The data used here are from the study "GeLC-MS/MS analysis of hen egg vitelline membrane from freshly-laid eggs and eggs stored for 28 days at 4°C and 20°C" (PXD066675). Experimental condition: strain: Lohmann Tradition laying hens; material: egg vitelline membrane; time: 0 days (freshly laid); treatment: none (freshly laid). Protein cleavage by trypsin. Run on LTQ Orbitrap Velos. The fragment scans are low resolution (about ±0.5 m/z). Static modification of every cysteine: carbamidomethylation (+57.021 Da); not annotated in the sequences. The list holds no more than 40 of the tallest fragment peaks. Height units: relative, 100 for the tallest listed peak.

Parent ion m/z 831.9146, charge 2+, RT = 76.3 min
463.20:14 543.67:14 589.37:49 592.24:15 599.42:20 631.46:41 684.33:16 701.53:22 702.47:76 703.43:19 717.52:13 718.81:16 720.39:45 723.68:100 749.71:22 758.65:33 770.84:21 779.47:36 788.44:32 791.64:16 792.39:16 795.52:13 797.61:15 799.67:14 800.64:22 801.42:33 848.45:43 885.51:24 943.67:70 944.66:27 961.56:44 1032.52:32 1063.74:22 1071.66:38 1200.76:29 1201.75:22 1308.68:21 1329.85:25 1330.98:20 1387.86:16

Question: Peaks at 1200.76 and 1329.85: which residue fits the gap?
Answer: Peak-to-peak difference 129.09; matches glutamate (E), residue mass 129.04.

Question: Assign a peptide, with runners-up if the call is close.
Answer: LLKFEALQQEEGEE
Confidence: secure

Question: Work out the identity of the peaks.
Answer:
463.20 y4
592.24 y5
631.46 b5
702.47 b6
703.43 b6 iso1
720.39 y6
758.65 b13^2+
797.61 b7-H2O
848.45 y7
943.67 b8
944.66 b8 iso1
961.56 y8
1032.52 y9
1071.66 b9
1200.76 b10
1201.75 b10 iso1
1308.68 y11
1329.85 b11
1330.98 b11 iso1

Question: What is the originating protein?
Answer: Riboflavin-binding protein (P02752), residues 223 to 236; the same sequence is also encoded elsewhere (other genes: 2).

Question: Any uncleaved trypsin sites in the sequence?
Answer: 1, located after K3.

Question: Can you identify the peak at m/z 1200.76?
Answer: That's b10 at m/z 1200.76, in other words the first 10 residues (LLKFEALQQE), charge 1+.